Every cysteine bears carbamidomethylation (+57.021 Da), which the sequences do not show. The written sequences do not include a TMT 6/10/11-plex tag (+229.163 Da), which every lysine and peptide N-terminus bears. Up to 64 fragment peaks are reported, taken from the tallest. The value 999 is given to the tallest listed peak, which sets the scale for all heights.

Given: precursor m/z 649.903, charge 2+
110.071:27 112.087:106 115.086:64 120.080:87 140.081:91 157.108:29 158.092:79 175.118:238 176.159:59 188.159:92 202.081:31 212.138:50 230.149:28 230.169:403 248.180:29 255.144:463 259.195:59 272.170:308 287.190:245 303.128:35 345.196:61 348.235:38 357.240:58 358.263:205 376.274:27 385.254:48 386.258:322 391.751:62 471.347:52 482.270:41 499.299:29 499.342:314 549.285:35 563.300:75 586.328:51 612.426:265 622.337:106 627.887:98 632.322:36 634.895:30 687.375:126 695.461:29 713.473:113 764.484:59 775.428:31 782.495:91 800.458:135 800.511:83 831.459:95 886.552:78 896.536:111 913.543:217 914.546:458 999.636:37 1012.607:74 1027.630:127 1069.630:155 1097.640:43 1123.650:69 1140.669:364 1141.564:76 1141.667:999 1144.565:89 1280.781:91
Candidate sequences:
1. GVIITSNIPR (confidence 0.99)
Modified residues: only the fixed ones
Intensity explained: 61%
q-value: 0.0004
Source protein: Uncharacterized protein (NEMVEDRAFT_v1g114899, A7SE54)
Position in protein: 52-61
Protein's organism: Nematostella vectensis
What each peak is: imm. R-NH3 112.09, y1-H2O 157.11, y1-NH3 158.09, y1 175.12, internal SN 202.08, cleaved tag 230.17, y2-NH3 255.14, a1 259.20, y2 272.17, b1 287.19, internal TSN 303.13, a2 358.26, y3 385.25, b2 386.26, a3 471.35, y4-NH3 482.27, y4 499.30, b3 499.34, y5 586.33, b4 612.43, y6 687.38, b5-H2O 695.46, b5 713.47, b6-H2O 782.50, y7 800.46, b6 800.51, a7 886.55, b7-H2O 896.54, y8 913.54, b7 914.55, a8 999.64, y9 1012.61, b8 1027.63

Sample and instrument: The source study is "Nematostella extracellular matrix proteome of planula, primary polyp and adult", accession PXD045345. The sample derives from Nematostella vectensis. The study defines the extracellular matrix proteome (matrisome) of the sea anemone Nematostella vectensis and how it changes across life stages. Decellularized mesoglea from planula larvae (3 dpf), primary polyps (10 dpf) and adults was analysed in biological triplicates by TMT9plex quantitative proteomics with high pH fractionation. The sample: material: decellularized mesoglea (extracellular matrix). Proteolysis was carried out with trypsin. Source instrument: Q Exactive.